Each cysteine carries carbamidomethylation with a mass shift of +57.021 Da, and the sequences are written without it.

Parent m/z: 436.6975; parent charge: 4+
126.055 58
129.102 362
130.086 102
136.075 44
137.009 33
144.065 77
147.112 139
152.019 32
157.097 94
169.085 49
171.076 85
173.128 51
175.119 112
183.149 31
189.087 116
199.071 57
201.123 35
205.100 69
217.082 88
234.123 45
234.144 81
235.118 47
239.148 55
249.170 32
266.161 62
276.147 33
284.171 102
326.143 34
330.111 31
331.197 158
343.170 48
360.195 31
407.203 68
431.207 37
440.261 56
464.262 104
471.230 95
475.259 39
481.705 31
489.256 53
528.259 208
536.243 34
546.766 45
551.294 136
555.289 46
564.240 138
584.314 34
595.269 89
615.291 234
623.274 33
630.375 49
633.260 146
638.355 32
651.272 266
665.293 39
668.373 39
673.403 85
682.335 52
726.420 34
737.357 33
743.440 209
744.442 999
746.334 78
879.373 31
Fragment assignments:
| m/z | ion |
|---|---|
| 147.11 | y1 +K |
| 284.17 | y2 +H |
| 431.21 | y3 +M(ox) |
| 528.26 | y4 +P |
| 615.29 | y5 +S |
| 746.33 | y6 +M |
| 481.71 | y8^2 +DT |
| 217.08 | b2 +ES |
| 129.10 | y1-H2O |
| 130.09 | y1-NH3 |
| 266.16 | y2-H2O |
| 464.26 | y4-CH4SO |
| 551.29 | y5-CH4SO |
| 682.34 | y6-CH4SO |
| 199.07 | b2-H2O |
| 564.24 | b5-H2O |
| 651.27 | b6-H2O |
| 326.14 | b6-H2O^2 |
| 189.09 | a2 |
Leading candidate: ESVHESIDTMSPM(ox)HK
Estimated probability: 0.99
Elemental formula: C71H114N20O27S2
Calculated monoisotopic mass: 1742.7604 Da
Bond coverage: 8 of 14
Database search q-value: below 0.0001
Order taken from the database: E1-S2, V3-I7, D8-T9

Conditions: The study's record names Macaca mulatta and Rattus norvegicus. enzyme=trypsin. The experiment used Q Exactive as its mass spectrometer.